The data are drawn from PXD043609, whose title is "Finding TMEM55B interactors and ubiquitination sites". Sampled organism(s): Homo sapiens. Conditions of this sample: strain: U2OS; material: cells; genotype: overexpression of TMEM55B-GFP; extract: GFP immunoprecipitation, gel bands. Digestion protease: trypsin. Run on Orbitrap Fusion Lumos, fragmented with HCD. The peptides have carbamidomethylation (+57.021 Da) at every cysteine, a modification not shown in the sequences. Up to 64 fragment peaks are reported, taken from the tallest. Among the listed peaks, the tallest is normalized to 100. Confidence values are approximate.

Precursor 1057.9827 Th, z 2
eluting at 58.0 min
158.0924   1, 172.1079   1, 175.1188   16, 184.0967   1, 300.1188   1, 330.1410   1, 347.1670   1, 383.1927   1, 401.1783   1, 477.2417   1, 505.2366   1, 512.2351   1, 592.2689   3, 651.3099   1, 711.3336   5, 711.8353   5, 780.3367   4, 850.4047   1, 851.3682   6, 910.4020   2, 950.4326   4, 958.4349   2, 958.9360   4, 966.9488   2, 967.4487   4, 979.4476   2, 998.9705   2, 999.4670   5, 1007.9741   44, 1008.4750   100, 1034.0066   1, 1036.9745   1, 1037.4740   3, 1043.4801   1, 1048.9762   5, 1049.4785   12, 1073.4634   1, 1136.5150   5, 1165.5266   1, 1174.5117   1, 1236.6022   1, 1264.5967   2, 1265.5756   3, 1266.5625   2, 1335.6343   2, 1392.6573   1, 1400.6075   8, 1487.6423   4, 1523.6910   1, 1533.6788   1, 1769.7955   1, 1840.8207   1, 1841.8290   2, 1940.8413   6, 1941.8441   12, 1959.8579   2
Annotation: y1 = 175.1188, y5 = 592.2689, y9 = 979.4476, b3 = 300.1188, b10 = 1136.5150, b14 = 1523.6910, b18 = 1940.8413, y1-NH3 = 158.0924, b8-H2O = 850.4047, b8-NH3 = 851.3682, precursor-H2O++ = 1048.9762, precursor-NH3++ = 1049.4785, b18 isotope = 1941.8441
Best match: SDPLKDDPHMSSNVTSNDR, 60%
Observed mass: 2113.951 Da